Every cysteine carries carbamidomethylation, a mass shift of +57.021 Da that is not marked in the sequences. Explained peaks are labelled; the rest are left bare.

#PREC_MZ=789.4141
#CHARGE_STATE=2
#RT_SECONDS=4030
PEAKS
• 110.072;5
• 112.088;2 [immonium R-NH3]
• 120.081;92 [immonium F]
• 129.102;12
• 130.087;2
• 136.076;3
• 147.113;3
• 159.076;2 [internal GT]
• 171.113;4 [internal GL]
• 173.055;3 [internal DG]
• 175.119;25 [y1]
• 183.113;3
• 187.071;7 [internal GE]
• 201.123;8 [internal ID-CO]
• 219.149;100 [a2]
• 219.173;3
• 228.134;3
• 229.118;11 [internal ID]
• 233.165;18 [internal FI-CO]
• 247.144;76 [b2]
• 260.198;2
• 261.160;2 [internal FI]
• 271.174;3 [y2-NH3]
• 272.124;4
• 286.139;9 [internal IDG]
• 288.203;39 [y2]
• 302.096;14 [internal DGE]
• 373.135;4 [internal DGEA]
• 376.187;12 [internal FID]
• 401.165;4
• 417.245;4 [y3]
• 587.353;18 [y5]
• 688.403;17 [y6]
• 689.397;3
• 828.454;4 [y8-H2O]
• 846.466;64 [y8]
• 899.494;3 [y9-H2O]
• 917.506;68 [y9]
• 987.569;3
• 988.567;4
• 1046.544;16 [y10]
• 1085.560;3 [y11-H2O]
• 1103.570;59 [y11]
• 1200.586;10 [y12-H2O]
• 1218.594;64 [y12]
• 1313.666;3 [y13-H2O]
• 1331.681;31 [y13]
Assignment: VFIDGEAGTTGLEIR (99%)
Theoretical neutral mass: 1576.8097 Da
Precursor mass error: +2.5 ppm
Share of listed intensity explained: 94%
Bond coverage: 11 of 14
Neutral mass: 1576.814 Da
Order taken from the database: V1-F2, G8-T9, G11-L12

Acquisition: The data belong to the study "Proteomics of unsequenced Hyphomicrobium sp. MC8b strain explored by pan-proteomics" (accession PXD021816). The origin of the sample is Hyphomicrobium sp. MC8b. The sample: strain: MC8b; material: cells; medium: mineral minimal medium; time: exponential phase; genome: PRJEB40967. Digested with trypsin. The experiment used Q Exactive HF as its mass spectrometer.